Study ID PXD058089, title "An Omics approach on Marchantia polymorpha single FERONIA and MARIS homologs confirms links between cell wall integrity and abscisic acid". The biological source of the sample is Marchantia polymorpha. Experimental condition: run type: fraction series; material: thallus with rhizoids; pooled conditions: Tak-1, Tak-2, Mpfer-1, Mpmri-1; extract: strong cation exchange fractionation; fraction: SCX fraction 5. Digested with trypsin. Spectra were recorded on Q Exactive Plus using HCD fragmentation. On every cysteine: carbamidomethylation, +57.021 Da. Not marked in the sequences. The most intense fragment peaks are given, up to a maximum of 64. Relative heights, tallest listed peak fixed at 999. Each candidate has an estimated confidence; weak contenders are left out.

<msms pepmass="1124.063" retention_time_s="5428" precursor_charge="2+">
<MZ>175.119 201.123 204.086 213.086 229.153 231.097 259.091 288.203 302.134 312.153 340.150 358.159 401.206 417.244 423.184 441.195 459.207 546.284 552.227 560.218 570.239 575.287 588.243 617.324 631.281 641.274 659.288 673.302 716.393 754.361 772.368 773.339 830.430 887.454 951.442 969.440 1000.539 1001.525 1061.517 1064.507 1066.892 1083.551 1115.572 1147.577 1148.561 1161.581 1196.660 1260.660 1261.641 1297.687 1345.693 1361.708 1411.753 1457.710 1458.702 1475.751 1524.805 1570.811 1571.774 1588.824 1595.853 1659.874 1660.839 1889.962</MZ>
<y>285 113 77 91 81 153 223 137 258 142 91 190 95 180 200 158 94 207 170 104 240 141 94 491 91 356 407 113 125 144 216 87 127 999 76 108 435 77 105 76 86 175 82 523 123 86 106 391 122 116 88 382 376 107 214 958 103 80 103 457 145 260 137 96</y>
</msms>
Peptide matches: {"EEVTEAINTLM[Oxidation]IGNVAEELR": "99%"}
Molecular formula: C94H159N25O36S
Intensity explained: 73%
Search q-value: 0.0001
Protein match: Glycosyltransferase (AXG93_2415s1120, A0A176VVU5)
Organism: Marchantia polymorpha
Residues the ladder does not order: none
Assignments: y1 +R (175.119) | y2 +L (288.203) | y3 +E (417.244) | y4 +E (546.284) | y5 +A (617.324) | y6 +V (716.393) | y7 +N (830.430) | y8 +G (887.454) | y9 +I (1000.539) | y10 +M[Oxidation] (1147.577) | y11 +L (1260.660) | y12 +T (1361.708) | y13 +N (1475.751) | y14 +I (1588.824) | y15 +A (1659.874) | y17 +TE (1889.962) | b2 +EE (259.091) | b3 +V (358.159) | b4 +T (459.207) | b5 +E (588.243) | b6 +A (659.288) | b7 +I (772.368) | y11-CH4SO (1196.660) | y13-CH4SO (1411.753) | y14-H2O (1570.811) | b3-H2O (340.150) | b4-H2O (441.195) | b5-H2O (570.239) | b6-H2O (641.274) | b7-H2O (754.361) | b9-H2O (969.440) | a2 (231.097) | internal VT (201.123) | internal TEA (302.134)